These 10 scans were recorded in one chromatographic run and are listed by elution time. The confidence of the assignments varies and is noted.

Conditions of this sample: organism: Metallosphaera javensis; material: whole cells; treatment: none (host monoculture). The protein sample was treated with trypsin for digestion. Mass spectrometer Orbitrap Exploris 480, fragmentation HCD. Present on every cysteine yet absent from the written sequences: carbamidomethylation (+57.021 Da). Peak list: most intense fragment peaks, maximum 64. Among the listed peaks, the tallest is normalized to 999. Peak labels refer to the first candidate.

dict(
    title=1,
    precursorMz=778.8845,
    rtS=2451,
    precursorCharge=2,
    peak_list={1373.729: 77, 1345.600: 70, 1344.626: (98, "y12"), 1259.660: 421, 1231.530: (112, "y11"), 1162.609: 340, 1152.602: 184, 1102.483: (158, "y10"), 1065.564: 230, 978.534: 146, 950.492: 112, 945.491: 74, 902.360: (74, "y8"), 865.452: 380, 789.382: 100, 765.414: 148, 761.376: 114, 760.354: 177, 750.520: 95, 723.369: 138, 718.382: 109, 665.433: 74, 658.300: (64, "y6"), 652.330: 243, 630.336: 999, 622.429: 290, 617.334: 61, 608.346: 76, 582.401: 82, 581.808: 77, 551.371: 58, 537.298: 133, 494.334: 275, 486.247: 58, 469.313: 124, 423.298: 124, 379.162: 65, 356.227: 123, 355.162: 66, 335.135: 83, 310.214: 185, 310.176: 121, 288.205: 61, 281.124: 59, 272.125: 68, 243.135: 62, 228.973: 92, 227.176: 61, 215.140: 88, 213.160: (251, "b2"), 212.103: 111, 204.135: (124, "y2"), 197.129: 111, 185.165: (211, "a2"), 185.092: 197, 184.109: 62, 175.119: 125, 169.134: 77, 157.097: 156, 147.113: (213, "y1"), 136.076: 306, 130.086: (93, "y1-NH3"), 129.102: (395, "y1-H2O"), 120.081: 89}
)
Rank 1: VLLESLDEHEMGGK - 90%
Modifications: none | Formula: C66H109N17O24S | Backbone bonds with an ion: 7 of 13 | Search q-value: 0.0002

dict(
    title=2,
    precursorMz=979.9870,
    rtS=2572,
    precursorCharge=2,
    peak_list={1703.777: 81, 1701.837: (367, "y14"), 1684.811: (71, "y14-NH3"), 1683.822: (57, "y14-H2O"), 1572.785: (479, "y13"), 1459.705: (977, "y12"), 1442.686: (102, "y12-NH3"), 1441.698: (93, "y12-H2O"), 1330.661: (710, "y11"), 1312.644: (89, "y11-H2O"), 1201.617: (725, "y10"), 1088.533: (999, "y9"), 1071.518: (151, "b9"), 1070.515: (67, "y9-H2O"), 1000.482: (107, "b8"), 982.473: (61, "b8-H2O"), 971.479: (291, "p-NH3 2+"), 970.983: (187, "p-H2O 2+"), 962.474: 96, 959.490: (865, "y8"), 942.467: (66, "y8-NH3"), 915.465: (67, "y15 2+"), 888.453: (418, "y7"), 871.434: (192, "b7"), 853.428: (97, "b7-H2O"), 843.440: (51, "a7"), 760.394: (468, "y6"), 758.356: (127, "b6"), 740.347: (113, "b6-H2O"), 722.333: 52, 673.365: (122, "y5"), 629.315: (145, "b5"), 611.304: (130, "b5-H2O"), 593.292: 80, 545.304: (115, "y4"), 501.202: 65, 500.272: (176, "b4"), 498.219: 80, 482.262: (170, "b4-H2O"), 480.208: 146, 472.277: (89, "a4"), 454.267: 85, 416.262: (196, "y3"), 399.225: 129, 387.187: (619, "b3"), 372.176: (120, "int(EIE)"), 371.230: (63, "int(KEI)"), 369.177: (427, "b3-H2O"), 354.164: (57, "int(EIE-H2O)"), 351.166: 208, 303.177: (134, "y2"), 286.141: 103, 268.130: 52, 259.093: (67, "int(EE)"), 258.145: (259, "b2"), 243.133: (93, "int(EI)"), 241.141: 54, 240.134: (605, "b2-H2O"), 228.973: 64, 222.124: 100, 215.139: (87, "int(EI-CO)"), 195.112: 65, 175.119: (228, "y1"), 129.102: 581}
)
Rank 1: EKEIEELEAQSQELQR - 99%
Modifications: none | Formula: C81H135N23O33 | Backbone bonds with an ion: 15 of 15 | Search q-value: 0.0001

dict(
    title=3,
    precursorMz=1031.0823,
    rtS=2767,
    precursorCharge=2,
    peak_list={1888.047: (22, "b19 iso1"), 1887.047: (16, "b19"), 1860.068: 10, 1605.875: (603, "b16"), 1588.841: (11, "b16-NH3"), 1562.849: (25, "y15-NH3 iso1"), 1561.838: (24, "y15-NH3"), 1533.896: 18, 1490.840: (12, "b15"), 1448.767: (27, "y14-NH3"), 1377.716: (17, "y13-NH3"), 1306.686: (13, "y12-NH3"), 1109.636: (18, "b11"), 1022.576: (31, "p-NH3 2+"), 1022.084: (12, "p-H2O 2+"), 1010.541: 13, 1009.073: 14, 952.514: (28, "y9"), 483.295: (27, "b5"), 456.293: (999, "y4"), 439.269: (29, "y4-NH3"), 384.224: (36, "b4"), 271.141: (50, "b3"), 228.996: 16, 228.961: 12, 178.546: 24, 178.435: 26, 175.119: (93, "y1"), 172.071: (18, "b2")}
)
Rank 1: GNVIVIAATNRPNAVDPALR - 90%
Modifications: none | Formula: C89H153N29O27 | Backbone bonds with an ion: 8 of 19 | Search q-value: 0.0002

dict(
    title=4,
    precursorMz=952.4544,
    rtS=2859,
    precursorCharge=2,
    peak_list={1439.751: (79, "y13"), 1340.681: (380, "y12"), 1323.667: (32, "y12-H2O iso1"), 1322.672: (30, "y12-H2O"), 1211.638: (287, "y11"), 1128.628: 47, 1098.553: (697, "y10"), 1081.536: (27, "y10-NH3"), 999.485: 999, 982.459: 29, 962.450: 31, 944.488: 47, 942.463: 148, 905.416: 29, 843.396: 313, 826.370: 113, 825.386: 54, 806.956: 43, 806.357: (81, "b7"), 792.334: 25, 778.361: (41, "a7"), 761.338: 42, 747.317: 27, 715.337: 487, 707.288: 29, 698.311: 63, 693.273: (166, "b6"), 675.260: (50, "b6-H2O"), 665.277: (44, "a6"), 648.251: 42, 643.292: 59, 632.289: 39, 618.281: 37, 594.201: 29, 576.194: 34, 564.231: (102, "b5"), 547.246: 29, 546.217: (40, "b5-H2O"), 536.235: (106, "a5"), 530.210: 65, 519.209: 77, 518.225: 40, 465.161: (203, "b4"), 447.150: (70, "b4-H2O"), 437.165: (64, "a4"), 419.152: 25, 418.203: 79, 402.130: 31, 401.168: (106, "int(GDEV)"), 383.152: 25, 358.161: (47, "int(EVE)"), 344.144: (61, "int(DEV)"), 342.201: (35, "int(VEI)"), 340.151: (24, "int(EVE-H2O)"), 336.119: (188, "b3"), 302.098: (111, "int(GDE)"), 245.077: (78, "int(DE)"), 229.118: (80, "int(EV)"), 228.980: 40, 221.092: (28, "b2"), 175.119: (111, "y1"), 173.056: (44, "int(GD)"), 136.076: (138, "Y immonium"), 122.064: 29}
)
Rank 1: YGDEVEIIGVQPAENDR - 90%
Modifications: none | Formula: C81H126N22O31 | Backbone bonds with an ion: 7 of 16 | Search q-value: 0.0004

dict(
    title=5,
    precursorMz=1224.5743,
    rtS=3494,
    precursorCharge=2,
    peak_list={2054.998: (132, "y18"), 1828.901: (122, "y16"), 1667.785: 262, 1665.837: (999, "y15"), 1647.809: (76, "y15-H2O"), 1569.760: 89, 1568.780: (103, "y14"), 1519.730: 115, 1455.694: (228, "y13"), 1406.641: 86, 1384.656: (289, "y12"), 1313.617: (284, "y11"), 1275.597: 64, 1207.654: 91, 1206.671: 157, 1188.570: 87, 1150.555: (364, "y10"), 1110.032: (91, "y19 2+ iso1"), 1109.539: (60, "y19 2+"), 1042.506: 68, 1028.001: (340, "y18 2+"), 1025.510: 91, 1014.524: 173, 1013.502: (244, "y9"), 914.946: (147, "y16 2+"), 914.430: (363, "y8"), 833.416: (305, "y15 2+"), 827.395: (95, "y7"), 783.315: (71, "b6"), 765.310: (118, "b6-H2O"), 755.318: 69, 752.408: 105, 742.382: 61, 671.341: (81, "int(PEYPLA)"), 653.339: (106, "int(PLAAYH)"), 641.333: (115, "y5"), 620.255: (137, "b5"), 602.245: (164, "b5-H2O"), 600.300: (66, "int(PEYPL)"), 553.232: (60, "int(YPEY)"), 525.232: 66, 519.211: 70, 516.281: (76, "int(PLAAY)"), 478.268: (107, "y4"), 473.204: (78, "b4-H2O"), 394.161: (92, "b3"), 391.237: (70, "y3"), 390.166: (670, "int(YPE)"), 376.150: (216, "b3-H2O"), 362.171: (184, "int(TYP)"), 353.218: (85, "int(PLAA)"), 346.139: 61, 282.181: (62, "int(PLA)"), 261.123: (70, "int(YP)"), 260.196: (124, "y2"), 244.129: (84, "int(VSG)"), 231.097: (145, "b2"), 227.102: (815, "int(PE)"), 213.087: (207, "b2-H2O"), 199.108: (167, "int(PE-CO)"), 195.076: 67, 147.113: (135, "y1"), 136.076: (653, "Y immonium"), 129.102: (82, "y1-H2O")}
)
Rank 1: ETYPEYPLAAYHVSGEYSMIK - 99%
Modifications: none | Formula: C113H162N24O35S | Backbone bonds with an ion: 17 of 20 | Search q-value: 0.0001

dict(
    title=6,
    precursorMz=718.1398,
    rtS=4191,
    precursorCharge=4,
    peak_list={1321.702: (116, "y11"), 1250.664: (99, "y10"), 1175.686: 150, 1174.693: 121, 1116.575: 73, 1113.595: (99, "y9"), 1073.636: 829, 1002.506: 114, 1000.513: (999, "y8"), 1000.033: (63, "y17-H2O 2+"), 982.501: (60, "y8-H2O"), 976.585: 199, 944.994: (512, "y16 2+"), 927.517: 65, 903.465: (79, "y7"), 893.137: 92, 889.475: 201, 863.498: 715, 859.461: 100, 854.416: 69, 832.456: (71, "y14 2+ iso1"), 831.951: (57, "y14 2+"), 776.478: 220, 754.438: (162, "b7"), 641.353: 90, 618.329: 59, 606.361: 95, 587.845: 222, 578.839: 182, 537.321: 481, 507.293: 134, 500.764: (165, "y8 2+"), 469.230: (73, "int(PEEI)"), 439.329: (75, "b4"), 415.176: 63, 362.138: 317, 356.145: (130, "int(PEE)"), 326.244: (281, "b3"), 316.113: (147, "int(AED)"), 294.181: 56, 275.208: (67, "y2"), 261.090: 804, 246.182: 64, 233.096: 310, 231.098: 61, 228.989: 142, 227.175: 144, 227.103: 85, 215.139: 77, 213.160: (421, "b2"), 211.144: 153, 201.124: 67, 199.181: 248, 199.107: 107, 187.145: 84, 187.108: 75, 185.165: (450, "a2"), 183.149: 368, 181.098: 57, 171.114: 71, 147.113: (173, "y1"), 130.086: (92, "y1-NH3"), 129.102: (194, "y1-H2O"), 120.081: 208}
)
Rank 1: LVLIAEDVQPEEIVAHLPPLCEEKK - 99%
Modifications: only the fixed ones | Formula: C129H213N31O40S | Backbone bonds with an ion: 13 of 24 | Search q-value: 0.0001

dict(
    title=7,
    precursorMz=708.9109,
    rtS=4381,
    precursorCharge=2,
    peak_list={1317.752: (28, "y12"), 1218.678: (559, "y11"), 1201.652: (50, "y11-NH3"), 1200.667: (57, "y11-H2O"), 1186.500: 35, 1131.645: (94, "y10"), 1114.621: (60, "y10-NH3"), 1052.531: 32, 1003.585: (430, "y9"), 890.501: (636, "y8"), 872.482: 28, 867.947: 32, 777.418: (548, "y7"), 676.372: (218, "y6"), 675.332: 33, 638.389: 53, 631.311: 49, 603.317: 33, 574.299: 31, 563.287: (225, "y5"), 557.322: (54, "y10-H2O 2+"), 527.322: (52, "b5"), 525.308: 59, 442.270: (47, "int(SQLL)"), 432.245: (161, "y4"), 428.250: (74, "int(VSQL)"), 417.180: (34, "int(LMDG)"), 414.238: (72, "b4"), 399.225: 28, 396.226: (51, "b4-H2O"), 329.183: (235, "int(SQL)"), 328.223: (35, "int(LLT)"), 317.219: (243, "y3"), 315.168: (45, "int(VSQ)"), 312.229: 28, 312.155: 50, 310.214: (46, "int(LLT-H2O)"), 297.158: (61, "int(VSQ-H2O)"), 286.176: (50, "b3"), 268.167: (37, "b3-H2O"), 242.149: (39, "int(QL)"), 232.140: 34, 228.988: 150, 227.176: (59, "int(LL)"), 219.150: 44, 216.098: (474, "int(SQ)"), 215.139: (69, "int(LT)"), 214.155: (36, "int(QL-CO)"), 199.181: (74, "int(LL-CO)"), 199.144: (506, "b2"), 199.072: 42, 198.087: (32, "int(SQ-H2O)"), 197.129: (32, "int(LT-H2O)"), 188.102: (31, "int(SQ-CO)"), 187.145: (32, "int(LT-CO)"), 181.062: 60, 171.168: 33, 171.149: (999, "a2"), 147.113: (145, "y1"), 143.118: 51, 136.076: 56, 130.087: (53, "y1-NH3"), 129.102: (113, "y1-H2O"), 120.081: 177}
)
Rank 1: VVSQLLTLMDGIK - 99%
Modifications: none | Formula: C63H113N15O19S | Backbone bonds with an ion: 11 of 12 | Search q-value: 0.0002

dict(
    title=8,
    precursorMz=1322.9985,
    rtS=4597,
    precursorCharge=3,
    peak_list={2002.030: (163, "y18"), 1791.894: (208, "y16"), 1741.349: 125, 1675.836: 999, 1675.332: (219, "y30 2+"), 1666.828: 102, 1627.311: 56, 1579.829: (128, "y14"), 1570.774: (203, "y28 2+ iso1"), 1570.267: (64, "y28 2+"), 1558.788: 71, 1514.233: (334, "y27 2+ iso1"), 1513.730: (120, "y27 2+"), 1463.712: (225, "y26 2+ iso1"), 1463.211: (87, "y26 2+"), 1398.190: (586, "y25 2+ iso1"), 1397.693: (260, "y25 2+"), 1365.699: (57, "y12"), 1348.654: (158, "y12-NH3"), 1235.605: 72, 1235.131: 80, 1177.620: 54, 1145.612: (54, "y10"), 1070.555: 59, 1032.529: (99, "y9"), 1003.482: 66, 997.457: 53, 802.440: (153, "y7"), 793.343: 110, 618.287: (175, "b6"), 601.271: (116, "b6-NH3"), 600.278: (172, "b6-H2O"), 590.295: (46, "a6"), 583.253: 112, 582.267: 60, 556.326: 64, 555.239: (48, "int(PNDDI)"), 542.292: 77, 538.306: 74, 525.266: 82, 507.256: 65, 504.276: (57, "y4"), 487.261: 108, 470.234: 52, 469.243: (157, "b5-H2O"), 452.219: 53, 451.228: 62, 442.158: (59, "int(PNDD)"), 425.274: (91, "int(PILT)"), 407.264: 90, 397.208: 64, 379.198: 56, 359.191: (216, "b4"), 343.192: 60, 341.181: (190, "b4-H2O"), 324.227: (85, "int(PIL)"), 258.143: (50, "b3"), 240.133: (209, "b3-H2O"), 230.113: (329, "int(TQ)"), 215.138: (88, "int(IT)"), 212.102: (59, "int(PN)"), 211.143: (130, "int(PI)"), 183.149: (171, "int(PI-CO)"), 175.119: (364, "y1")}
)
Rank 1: GSITQMPILTMPNDDITHPIPDLTGYITEGQITLDR - 90%
Modifications: none | Formula: C173H280N44O58S2 | Backbone bonds with an ion: 16 of 35 | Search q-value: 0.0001

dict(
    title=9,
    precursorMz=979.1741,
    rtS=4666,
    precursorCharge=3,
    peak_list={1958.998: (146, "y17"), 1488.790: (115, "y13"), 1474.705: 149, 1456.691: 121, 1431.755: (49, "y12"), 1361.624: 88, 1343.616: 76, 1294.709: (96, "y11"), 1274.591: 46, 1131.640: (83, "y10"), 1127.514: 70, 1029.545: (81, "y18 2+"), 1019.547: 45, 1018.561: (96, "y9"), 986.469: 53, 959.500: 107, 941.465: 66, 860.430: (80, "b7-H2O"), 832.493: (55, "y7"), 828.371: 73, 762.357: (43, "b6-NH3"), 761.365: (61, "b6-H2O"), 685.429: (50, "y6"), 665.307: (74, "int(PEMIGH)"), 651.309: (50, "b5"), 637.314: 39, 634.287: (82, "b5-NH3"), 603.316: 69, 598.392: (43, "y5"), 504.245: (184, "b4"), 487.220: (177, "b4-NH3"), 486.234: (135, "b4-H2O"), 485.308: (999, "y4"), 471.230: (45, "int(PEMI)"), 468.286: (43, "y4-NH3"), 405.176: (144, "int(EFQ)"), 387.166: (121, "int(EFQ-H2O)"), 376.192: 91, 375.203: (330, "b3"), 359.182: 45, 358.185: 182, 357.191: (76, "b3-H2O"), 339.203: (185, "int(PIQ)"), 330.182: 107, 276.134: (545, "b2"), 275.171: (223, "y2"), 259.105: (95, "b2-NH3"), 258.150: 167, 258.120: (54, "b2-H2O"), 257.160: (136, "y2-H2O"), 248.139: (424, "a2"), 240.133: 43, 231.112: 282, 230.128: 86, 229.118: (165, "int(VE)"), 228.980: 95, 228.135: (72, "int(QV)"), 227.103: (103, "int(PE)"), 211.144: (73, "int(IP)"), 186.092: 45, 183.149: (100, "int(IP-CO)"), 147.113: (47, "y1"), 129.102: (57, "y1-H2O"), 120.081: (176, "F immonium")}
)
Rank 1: QFVEFQVVPEMIGHYLGEFSIPIQK - 99%
Modifications: none | Formula: C139H207N31O37S | Backbone bonds with an ion: 17 of 24 | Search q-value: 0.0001

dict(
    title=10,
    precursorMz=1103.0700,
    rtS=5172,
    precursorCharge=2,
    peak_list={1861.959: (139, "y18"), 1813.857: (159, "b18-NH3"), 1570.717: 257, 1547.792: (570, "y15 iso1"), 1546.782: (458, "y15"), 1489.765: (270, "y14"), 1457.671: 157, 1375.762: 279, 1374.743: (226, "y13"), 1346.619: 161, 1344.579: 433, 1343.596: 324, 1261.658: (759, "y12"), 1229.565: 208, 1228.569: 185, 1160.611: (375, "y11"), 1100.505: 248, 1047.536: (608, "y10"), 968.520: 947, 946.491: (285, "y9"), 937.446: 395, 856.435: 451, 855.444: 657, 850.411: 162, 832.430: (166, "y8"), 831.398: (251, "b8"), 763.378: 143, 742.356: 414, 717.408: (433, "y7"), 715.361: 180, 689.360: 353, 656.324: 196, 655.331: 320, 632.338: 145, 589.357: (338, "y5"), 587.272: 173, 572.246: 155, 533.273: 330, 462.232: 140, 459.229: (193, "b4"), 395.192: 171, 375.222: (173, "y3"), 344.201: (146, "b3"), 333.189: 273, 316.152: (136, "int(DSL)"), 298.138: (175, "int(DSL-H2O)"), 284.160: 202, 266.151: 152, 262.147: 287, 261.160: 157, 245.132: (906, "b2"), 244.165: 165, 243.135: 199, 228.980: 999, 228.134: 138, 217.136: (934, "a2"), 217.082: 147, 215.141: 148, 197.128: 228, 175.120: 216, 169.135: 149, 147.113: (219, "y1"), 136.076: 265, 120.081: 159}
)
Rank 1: MLVDSLGDITITNDGATILDK - 50%; MLVDSLGDITITNDGATLLDK - 50%